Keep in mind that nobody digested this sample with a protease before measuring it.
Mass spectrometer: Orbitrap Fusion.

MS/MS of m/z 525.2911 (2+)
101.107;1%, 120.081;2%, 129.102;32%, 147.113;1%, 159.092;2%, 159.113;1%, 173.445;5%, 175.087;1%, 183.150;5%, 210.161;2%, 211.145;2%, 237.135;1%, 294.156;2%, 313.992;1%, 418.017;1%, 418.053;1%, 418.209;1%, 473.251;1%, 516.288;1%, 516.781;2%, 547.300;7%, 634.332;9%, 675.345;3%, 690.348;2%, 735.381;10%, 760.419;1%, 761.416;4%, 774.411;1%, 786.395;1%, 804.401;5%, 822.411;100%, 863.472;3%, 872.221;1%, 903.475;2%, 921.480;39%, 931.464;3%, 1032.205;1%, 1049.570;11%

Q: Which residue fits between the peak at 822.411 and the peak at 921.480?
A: The interval measures 99.069 and matches valine (V), residue mass 99.068.

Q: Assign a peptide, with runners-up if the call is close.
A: KVSTSGPRAF (0.99)

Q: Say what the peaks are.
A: {"547.300": "y5", "634.332": "y6", "735.381": "y7", "822.411": "y8", "921.480": "y9", "473.251": "y4-NH3", "804.401": "y8-H2O", "903.475": "y9-H2O", "210.161": "b2-H2O", "211.145": "b2-NH3", "101.107": "a1", "516.288": "precursor-H2O++", "516.781": "precursor-NH3++", "1049.570": "precursor", "120.081": "F immonium"}

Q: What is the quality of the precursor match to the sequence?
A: Calculated m/z 525.2905 implies an error of +1.1 ppm.

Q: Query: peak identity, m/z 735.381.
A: m/z: 735.381 | Ion: y7 | Description: the last 7 residues (TSGPRAF), charge 1+